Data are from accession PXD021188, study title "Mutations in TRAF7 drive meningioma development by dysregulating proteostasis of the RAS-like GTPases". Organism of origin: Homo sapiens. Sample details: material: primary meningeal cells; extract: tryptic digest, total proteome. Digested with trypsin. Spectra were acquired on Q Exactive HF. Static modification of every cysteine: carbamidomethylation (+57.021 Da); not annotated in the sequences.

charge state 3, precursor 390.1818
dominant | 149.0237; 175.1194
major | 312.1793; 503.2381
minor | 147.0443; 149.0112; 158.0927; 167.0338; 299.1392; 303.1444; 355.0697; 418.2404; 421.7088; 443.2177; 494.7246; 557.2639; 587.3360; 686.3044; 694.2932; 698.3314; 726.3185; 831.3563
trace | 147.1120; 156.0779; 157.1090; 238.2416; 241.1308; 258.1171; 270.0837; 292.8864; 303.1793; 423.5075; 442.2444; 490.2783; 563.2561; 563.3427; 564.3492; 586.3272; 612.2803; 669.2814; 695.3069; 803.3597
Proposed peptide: YYRENMHR
Probability correct: 0.99
PTMs: none | Formula: C50H73N17O14S | Theoretical neutral mass: 1167.5244 Da | Bond coverage: 7 of 7 | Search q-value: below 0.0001 | Taxon: Homo sapiens | Order taken from the database: none
Fragment ions:
157.1090: y_1-18
158.0927: y_1-17
175.1194: y_1
299.1392: a_2
312.1793: y_2
421.7088: y_6(2+)
443.2177: y_3
494.7246: y_7-17(2+)
503.2381: y_7(2+)
557.2639: y_4
563.2561: int YREN
612.2803: b_4
669.2814: y_5-17
686.3044: y_5
698.3314: a_5
726.3185: b_5